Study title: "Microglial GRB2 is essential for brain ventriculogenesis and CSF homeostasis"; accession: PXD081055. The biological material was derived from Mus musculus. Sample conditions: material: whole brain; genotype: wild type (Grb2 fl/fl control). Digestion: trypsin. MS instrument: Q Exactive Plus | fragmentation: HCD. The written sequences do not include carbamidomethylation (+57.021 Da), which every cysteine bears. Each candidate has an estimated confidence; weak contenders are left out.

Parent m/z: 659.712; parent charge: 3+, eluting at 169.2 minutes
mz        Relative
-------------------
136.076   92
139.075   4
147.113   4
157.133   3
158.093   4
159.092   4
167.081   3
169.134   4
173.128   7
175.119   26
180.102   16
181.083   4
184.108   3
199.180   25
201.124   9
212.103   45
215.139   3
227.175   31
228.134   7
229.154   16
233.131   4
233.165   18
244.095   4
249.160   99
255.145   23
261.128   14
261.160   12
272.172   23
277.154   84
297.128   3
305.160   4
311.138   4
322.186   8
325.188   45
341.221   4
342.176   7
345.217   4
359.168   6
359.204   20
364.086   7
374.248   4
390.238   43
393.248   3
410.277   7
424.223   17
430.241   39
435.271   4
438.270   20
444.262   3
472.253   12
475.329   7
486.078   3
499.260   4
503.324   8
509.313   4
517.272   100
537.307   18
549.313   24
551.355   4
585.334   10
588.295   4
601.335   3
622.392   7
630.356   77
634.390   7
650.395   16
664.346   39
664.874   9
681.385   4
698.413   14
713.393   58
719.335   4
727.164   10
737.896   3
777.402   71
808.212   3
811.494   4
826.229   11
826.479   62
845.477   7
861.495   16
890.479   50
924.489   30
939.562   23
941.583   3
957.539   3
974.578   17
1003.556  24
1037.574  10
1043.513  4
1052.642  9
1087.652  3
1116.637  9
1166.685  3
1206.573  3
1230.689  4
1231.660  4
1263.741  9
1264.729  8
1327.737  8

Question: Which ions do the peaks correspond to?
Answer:
immonium Y	136.076
y1-NH3	158.093
LS-CO internal	173.128
y1	175.119
PN-CO internal	184.108
LL-CO internal	199.180
LS internal	201.124
PN internal	212.103
LL internal	227.175
NL internal	228.134
LM[Oxidation]-CO internal	233.131
LF-CO internal	233.165
a2	249.160
y2-NH3	255.145
LM[Oxidation] internal	261.128
LF internal	261.160
y2	272.172
b2	277.154
PNL internal	325.188
NLL internal	341.221
y3-NH3	342.176
y3	359.204
b3	390.238
y4	430.241
PNLL internal	438.270
LFPN internal	472.253
a4	475.329
y5-H2O	499.260
b4	503.324
y5	517.272
PNLLL internal	551.355
y6	630.356
b5	650.395
y7-CH4SO	713.393
y7	777.402
y8-CH4SO	826.479
b7	861.495
y8	890.479
y9-CH4SO	939.562
b8-NH3	957.539
b8	974.578
y9	1003.556
y10-CH4SO	1052.642
b9	1087.652
y10	1116.637
y11-CH4SO	1166.685
y11	1230.689
y12-CH4SO	1263.741
y12	1327.737

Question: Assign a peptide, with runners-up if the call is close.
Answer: YLLLFPNLLLM[Oxidation]LSASPR - secure